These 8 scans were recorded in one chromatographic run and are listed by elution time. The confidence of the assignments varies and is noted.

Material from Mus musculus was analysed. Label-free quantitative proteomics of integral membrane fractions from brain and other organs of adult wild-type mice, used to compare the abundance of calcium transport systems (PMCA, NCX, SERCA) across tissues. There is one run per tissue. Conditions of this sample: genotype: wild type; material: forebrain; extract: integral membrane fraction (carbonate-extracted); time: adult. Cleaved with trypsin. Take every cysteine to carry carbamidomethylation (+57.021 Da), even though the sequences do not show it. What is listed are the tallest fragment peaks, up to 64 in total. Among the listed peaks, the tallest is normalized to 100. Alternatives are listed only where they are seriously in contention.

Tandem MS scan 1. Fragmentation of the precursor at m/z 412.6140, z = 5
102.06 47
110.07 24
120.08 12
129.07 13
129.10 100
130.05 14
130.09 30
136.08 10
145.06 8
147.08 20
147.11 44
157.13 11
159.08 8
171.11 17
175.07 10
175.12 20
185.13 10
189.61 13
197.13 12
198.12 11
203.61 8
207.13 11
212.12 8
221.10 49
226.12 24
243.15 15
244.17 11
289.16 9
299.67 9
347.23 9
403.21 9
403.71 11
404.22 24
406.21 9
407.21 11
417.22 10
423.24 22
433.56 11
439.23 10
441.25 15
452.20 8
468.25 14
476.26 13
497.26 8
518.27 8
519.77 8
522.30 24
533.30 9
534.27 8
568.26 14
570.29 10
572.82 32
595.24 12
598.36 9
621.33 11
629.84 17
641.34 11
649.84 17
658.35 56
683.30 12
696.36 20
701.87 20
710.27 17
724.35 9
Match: KNPTESSGNTGRPKEESLK
Certainty: 99%
Also possible: nothing close
Precursor mass error: -0.3 ppm | Share of listed intensity explained: 49% | Taxon: Mus musculus
Peak identities:
102.06,Imm-E
129.10,y1-H2O
130.09,y1-NH3
147.11,y1
212.12,b4-H2O 2+
226.12,b2-NH3
243.15,b2
347.23,y3
423.24,b4-H2O
439.23,y12 3+
441.25,b4
468.25,y13 3+
497.26,y14 3+
522.30,y9 2+
570.29,b5
572.82,y10 2+
621.33,y11-NH3 2+
629.84,y11 2+
649.84,y12-NH3 2+
658.35,y12 2+
701.87,y13 2+

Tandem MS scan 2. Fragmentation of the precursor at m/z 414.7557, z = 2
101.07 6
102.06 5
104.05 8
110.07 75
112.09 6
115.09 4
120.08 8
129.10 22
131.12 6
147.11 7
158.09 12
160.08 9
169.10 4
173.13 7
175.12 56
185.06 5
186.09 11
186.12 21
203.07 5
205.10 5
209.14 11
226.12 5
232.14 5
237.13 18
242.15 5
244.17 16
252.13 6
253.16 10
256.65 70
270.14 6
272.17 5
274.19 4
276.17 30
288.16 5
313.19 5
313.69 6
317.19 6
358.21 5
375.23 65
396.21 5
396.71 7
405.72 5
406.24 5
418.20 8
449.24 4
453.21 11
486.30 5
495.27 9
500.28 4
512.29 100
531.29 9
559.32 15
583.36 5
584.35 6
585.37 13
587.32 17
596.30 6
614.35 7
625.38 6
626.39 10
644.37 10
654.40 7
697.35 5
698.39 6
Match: LRLEAAR
Certainty: 80%
Also possible: nothing close
Peak identities:
102.06,Imm-E
112.09,Imm-R-NH3
158.09,y1-NH3
175.12,y1
253.16,b2-NH3
317.19,y3
358.21,y6 2+
406.24,p-NH3 2+
559.32,y5
583.36,b5
654.40,b6
698.39,y6-NH3

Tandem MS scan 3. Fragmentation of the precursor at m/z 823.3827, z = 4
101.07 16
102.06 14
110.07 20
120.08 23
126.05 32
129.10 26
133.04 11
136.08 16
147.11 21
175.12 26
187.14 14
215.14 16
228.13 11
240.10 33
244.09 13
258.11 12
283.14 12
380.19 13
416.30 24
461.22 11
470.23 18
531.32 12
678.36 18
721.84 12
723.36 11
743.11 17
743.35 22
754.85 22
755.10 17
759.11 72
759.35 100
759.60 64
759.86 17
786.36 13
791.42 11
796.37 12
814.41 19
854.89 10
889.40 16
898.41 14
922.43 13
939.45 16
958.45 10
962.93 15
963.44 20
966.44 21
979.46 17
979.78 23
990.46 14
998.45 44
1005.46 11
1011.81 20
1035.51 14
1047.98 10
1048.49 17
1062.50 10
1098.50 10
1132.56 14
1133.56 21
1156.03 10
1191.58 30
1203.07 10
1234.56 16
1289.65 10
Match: (ac)-TNPPGQSVSANTVAESHEGEFGCTLM(ox)DLRK
Certainty: 99%
Also possible: nothing close
Precursor mass error: +1.1 ppm | Share of listed intensity explained: 46% | Taxon: Mus musculus
Peak identities:
101.07,Imm-Q
102.06,Imm-E
110.07,Imm-H
120.08,Imm-F
129.10,y1-H2O
133.04,Imm-C(cam)
147.11,y1
240.10,b2-H2O
258.11,b2
283.14,int(PGQ)
380.19,int(PPGQ)
416.30,y3
531.32,y4
678.36,y5
721.84,y12 2+
759.11,y28 4+
786.36,y13 2+
854.89,y14 2+
889.40,y15-H2O 2+
898.41,y15 2+
962.93,y16 2+
963.44,y16 2+ M+1
966.44,y17-CH4SO 2+
979.46,y27 3+
998.45,y17 2+
1011.81,y28 3+
1047.98,y18 2+
1048.49,y18 2+ M+1
1098.50,y19 2+
1234.56,y22 2+

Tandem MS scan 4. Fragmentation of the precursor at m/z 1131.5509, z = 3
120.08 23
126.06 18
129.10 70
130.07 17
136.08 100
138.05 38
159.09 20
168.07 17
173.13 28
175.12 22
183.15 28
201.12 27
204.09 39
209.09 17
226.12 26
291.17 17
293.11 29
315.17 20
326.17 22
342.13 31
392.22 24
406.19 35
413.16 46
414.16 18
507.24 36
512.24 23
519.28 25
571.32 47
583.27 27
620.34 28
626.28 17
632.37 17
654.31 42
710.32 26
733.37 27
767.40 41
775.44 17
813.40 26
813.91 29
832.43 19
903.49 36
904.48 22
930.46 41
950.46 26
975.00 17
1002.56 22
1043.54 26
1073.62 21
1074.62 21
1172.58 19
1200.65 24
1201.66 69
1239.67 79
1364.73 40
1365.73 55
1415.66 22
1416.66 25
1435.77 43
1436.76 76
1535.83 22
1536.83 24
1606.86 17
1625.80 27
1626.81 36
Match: NKPFLNTQNMYELSSPIDQELYLFDTSGK
Certainty: 90%
Also possible: nothing close
Precursor mass error: +0.8 ppm | Share of listed intensity explained: 33% | Taxon: Mus musculus
Peak identities:
120.08,Imm-F
129.10,y1-H2O
136.08,Imm-Y
226.12,b2-NH3
291.17,y3
326.17,int(PID)
392.22,y4
507.24,y5
654.31,y6
767.40,y7
813.40,y14 2+
813.91,y14 2+ M+1
930.46,y8
1043.54,y9
1172.58,y10
1415.66,y12
1416.66,y12 M+1
1625.80,y14
1626.81,y14 M+1
Likely interfering peptide: SINPDEAVAYGAAVQAAILSGDK (2+), giving b2 201.12, b3 315.17, y4 406.19, y5 519.28, y6 632.37, y13 1200.65

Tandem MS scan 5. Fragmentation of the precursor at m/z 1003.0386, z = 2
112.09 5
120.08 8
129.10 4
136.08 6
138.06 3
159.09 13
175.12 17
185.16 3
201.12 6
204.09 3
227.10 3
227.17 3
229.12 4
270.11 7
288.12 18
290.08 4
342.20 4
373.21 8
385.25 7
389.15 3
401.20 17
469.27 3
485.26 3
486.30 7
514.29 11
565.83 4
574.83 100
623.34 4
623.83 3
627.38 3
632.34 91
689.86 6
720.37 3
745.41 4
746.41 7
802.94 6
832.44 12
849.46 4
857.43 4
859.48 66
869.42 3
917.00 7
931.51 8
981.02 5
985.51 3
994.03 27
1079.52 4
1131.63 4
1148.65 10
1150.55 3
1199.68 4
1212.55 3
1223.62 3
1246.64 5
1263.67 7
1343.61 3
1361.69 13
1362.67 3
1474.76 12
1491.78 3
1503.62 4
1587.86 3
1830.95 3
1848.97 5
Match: ATDLLLDDSLVSLFGNRR
Certainty: 99%
Also possible: nothing close
Precursor mass error: -0.7 ppm | Share of listed intensity explained: 85% | Taxon: Mus musculus
Peak identities:
112.09,Imm-R-NH3
120.08,Imm-F
175.12,y1
201.12,int(SL)
227.17,int(LL)
229.12,int(DL)
270.11,b3-H2O
288.12,b3
342.20,int(DLL)
373.21,a4
401.20,b4
485.26,y4-NH3
486.30,a5
514.29,b5
565.83,y10-H2O 2+
574.83,y10 2+
623.34,y11-H2O 2+
623.83,y11-NH3 2+
627.38,b6
632.34,y11 2+
689.86,y12 2+
745.41,y6-NH3
746.41,y13 2+
802.94,y14 2+
832.44,y7-NH3
849.46,y7
857.43,b8
859.48,y15 2+
917.00,y16 2+
931.51,y8-NH3
994.03,p-H2O 2+
1131.63,y10-NH3
1148.65,y10
1246.64,y11-NH3
1263.67,y11
1361.69,y12-NH3
1474.76,y13-NH3
1491.78,y13
1587.86,y14-NH3
1830.95,b17

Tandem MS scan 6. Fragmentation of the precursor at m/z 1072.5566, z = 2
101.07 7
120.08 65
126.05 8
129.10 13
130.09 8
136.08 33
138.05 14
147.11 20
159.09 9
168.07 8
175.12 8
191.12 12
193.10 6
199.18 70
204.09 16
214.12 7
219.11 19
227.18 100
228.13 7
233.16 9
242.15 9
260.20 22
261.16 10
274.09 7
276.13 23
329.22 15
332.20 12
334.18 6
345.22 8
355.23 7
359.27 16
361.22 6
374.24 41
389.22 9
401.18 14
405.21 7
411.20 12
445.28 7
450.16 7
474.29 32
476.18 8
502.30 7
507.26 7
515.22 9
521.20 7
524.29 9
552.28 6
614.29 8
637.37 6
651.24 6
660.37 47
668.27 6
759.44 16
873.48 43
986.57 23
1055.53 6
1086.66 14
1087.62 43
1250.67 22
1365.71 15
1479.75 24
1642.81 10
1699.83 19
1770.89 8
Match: LLFAGYNDYTINVWDVLK
Certainty: 99%
Also possible: nothing close
Precursor mass error: -0.2 ppm | Share of listed intensity explained: 78% | Taxon: Mus musculus
Peak identities:
120.08,Imm-F
129.10,y1-H2O
130.09,y1-NH3
136.08,Imm-Y
147.11,y1
159.09,Imm-W
191.12,int(FA-CO)
199.18,a2
214.12,int(NV)
219.11,int(FA)
227.18,b2
228.13,int(IN)
233.16,int(LF-CO)
260.20,y2
261.16,int(LF)
276.13,int(FAG)
332.20,int(LFA)
359.27,y3
374.24,b3
389.22,int(LFAG)
401.18,int(VWD)
445.28,b4
450.16,int(GYND)
474.29,y4
502.30,b5
515.22,int(NVWD)
660.37,y5
759.44,y6
873.48,y7
986.57,y8
1087.62,y9
1250.67,y10
1365.71,y11
1479.75,y12
1642.81,y13
1699.83,y14

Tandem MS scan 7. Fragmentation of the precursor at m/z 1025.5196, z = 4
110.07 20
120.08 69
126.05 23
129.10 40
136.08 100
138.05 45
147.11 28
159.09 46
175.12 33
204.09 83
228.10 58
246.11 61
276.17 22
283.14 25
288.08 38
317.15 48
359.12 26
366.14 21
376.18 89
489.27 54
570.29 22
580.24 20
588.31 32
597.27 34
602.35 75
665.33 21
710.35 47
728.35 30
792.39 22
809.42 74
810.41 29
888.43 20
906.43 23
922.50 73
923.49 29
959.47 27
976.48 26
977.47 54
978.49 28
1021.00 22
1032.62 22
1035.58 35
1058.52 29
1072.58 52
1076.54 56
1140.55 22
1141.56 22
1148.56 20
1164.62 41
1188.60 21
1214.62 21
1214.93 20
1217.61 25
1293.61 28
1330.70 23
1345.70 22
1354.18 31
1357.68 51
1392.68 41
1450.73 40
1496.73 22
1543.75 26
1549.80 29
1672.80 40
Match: SSAAPGVGTPFSYAVPGQANELVLIEWGNNPMEILINDK
Certainty: 90%
Also possible: nothing close
Precursor mass error: +2.1 ppm | Share of listed intensity explained: 48% | Taxon: Mus musculus
Peak identities:
120.08,Imm-F
129.10,y1-H2O
136.08,Imm-Y
147.11,y1
159.09,Imm-W
228.10,b3-H2O
246.11,b3
283.14,int(PGQ)
317.15,b4
376.18,y3
489.27,y4
570.29,b7
597.27,int(PGQANE)
602.35,y5
665.33,int(PFSYAV)
710.35,b9-H2O
728.35,b9
1021.00,p-H2O 4+
1072.58,y9
1293.61,b14
1354.18,y24 2+
1357.68,y12
1392.68,b15
1543.75,y13
1672.80,y14

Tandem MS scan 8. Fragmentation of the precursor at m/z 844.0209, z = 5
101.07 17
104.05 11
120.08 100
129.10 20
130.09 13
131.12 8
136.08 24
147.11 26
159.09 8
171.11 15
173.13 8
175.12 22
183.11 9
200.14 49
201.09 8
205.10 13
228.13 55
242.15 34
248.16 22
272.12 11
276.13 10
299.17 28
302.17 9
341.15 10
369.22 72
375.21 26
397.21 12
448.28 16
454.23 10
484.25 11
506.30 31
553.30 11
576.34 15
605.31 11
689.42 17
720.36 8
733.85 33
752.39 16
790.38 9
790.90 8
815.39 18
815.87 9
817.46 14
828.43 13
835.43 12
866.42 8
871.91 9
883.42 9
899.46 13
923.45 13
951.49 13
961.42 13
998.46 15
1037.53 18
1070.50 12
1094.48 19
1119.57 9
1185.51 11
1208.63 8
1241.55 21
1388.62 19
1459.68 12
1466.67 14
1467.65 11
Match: LQYSLDYDFQNNQLLVGIIQAAELPALDM(ox)GGTSDPYVK
Certainty: 90%
Also possible: nothing close
Precursor mass error: -1.0 ppm | Share of listed intensity explained: 37% | Taxon: Mus musculus
Peak identities:
101.07,Imm-Q
104.05,Imm-M
120.08,Imm-F
129.10,y1-H2O
130.09,y1-NH3
136.08,Imm-Y
147.11,y1
242.15,b2
272.12,int(AAE)
397.21,int(PALD)
506.30,y4
720.36,b6
733.85,y14 2+
790.38,y15 2+
866.42,y8
883.42,b7
923.45,y9
998.46,b8
1070.50,y10
1185.51,y11
1466.67,y14